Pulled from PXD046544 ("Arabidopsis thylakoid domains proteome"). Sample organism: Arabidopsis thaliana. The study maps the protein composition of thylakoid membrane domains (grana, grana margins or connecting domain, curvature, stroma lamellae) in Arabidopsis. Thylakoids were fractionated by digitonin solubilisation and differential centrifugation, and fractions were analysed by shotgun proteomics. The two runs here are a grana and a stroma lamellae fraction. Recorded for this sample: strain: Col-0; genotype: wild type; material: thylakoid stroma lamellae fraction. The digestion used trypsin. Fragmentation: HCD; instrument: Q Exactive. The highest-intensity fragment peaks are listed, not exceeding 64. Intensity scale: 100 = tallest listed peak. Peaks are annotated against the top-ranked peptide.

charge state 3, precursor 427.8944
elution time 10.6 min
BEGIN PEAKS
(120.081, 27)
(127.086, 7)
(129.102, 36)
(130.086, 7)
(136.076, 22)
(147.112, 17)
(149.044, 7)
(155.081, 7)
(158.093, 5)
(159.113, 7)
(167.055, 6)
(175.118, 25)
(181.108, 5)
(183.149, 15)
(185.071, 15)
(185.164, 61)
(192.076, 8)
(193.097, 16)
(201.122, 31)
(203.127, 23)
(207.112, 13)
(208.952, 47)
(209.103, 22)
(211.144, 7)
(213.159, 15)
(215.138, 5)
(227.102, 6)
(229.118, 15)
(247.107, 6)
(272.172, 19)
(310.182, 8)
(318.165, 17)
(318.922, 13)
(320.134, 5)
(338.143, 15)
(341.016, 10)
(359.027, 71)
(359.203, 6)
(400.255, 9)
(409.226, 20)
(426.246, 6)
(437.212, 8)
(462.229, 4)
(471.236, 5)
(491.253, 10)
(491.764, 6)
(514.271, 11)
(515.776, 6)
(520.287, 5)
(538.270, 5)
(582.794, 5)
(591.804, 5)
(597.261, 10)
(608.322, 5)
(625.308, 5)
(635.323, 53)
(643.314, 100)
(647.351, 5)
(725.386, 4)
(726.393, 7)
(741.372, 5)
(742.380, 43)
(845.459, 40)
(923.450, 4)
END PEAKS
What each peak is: y1 = 175.118, y2 = 272.172, y3 = 409.226, y4 = 538.270, y5 = 635.323, y5^2+ = 318.165, y7 = 845.459, y8^2+ = 491.764, y10^2+ = 591.804, b2 = 229.118, b4 = 437.212, b6 = 647.351, y1-NH3 = 158.093, y10-H2O^2+ = 582.794, b7-H2O = 726.393, a2 = 201.122, int EAH-H2O = 320.134, int EAH = 338.143
Candidates, best first: {"VEAHPIPEHPR": "high, 99%"}
PTMs: none | Chemical formula: C57H88N18O16 | Precursor error: -0.9 ppm | Bonds covered: 9 of 10 | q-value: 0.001 | From protein: Geranylgeranyl diphosphate reductase, chloroplastic (CHLP, Q9CA67) | Taxon: Arabidopsis thaliana